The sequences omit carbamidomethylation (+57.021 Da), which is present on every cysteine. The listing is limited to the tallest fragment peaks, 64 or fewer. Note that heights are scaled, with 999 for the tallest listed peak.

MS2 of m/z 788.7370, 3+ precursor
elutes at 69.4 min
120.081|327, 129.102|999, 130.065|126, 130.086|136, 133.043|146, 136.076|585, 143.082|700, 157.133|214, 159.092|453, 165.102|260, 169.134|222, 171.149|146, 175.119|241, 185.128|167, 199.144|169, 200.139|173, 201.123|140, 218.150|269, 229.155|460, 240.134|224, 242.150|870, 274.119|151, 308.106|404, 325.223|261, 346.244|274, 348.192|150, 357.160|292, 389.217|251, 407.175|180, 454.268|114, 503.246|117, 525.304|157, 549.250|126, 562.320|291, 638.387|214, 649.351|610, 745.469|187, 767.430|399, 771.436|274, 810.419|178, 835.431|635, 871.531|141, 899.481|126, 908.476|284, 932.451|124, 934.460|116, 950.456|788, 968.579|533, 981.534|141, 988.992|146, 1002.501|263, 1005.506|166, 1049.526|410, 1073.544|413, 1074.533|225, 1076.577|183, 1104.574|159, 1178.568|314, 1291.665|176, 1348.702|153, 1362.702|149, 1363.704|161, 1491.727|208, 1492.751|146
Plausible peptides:
1. [Carbamyl]-VVFCPVKEALEVDWSSEKAK | high, 99%
Modifications: carbamylation on the N-terminus
Monoisotopic mass: 2363.1831 Da
Precursor mass error: +2.6 ppm
Protein's organism: Homo sapiens
What each peak is: 120.081: imm(F); 129.102: y1-H2O; 130.086: y1-NH3; 133.043: imm(C(cam)); 143.082: b1; 157.133: int AL-CO; 159.092: imm(W); 185.128: int AL; 200.139: y2-H2O; 201.123: y2-NH3; 218.150: y2; 242.150: b2; 274.119: int WS; 308.106: int FC; 325.223: int PVK; 346.244: y3; 357.160: int CPV; 389.217: b3; 407.175: int VFC; 454.268: int PVKE; 525.304: int PVKEA; 549.250: b4; 562.320: y5; 638.387: int PVKEAL; 649.351: y6; 810.419: y14 2+; 835.431: y7; 908.476: y16 2+; 932.451: y8-H2O; 950.456: y8; 1002.501: b8; 1049.526: y9; 1073.544: b9; 1178.568: y10; 1362.702: y12; 1363.704: y12 isotope; 1491.727: y13

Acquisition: The sample under study is from Homo sapiens. Protease: trypsin. Tandem mass spectra were obtained by HCD.